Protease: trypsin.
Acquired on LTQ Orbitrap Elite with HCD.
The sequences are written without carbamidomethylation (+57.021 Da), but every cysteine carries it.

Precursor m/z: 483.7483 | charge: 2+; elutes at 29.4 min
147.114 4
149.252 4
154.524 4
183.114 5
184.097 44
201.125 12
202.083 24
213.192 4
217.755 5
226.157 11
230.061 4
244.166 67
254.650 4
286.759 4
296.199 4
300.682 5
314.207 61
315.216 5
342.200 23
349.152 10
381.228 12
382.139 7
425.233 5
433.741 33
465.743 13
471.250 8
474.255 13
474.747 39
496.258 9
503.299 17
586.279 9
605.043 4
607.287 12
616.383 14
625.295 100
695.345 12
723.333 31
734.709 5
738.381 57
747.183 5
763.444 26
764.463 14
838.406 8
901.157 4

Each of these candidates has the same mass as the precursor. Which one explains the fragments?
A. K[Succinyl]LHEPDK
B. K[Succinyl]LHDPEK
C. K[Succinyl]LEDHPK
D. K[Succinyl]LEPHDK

It is C, K[Succinyl]LEDHPK.

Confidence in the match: secure, 99%
Peak labels: 147.11 y1, 244.17 y2, 381.23 y3, 496.26 y4, 625.30 y5, 738.38 y6, 342.20 b2, 471.25 b3, 586.28 b4, 723.33 b5, 226.16 y2-H2O, 607.29 y5-H2O, 201.13 a1, 314.21 a2, 695.35 a5, 474.75 parent-H2O 2+, 382.14 int. EDH